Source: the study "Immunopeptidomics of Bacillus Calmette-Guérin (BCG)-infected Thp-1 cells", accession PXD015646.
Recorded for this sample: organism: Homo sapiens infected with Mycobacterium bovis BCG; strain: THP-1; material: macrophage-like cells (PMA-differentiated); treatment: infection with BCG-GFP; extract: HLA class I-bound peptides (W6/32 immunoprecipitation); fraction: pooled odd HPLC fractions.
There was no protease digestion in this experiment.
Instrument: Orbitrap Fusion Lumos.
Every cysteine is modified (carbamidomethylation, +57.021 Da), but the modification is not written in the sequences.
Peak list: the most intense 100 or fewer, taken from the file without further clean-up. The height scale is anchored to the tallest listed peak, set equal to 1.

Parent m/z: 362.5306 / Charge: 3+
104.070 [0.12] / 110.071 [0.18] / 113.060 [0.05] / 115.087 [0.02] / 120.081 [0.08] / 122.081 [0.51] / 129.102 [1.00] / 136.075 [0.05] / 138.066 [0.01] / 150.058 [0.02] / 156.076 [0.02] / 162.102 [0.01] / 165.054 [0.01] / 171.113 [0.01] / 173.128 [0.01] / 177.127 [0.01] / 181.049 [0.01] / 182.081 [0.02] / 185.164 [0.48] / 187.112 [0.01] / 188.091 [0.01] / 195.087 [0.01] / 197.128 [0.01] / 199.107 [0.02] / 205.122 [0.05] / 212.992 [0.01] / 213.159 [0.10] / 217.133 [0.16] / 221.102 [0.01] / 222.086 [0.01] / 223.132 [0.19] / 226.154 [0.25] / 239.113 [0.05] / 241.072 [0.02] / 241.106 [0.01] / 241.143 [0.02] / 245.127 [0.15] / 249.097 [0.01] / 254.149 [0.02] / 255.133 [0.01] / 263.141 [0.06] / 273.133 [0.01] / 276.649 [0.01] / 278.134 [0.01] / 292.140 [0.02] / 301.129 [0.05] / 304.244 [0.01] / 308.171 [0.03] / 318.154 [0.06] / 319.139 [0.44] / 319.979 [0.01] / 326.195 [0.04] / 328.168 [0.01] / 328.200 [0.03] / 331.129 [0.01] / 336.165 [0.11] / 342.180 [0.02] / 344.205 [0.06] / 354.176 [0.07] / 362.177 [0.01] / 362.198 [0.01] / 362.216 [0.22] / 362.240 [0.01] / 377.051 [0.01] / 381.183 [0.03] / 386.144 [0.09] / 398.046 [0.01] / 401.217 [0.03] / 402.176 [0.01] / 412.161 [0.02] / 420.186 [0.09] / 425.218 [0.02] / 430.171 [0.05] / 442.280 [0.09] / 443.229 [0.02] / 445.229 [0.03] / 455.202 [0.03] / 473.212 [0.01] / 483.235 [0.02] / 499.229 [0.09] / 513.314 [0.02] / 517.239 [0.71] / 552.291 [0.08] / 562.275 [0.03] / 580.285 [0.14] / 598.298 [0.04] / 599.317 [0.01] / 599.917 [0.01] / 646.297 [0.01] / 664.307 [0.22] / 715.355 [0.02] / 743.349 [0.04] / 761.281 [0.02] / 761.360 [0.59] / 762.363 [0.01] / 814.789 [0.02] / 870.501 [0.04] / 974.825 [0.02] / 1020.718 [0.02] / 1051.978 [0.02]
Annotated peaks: 110.071 immonium H; 120.081 immonium F; 136.075 immonium Y; 182.081 y1; 197.128 b2; 301.129 y2-H2O; 318.154 int PTH-H2O; 319.139 y2; 336.165 int PTH; 342.180 int PFP; 381.183 y6++; 402.176 y3-H2O; 420.186 y3; 443.229 int PFPT; 445.229 y7++; 483.235 int FPTH; 499.229 y4-H2O; 517.239 y4; 580.285 int PFPTH; 646.297 y5-H2O; 664.307 y5; 743.349 y6-H2O; 761.360 y6; 762.363 y6 iso1
Proposed peptide: VPKPFPTHY
Confidence: near certain
Other contenders: none found
Modifications: none
Theoretical neutral mass: 1084.5706 Da
Precursor mass error: -0.5 ppm
Matched intensity: 39%
Bonds covered: 7 of 8
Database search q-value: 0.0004
Protein match: Poly(ADP-ribose) glycohydrolase (PARG, Q86W56)
Neutral mass: 1084.570 Da
Order not shown by the fragments: V1-P2